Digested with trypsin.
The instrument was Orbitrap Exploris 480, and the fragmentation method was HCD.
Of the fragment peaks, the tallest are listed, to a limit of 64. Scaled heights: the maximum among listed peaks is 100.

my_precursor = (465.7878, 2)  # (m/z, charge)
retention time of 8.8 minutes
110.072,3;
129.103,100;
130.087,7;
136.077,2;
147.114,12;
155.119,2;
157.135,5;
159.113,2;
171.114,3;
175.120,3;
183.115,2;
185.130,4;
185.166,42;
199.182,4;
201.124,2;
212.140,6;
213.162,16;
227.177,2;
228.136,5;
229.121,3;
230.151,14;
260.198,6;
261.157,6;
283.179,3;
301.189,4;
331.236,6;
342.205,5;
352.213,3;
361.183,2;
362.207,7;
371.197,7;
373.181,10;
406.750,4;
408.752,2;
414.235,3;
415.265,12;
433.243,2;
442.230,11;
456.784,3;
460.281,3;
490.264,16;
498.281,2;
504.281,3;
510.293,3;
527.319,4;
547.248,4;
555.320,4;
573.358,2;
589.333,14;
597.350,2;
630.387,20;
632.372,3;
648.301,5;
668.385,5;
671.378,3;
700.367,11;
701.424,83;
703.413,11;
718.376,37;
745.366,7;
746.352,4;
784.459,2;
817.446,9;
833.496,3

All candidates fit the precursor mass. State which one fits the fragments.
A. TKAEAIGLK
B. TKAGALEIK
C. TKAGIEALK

Which one? C, TKAGIEALK.

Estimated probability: 0.99
Fragment assignments: 129.10 is y1-H2O; 701.42 is y7; 630.39 is y6; 230.15 is b2; 147.11 is y1; 415.27 is y8 2+; 371.20 is int AGIE; 130.09 is y1-NH3; 212.14 is b2-H2O; 331.24 is y3; 260.20 is y2; 301.19 is b3; 406.75 is y8-NH3 2+; 460.28 is y4; 671.38 is b7; 456.78 is precursor-H2O 2+; 283.18 is b3-H2O; 573.36 is y5; 784.46 is b8
Another precursor seems to contribute: LVEVGATNK, charge 2, m/z 465.77; its peaks: 213.16 is b2; 261.16 is y2; 342.21 is b3; 362.21 is y3; 433.24 is y4; 490.26 is y5; 589.33 is y6; 718.38 is y7; 817.45 is y8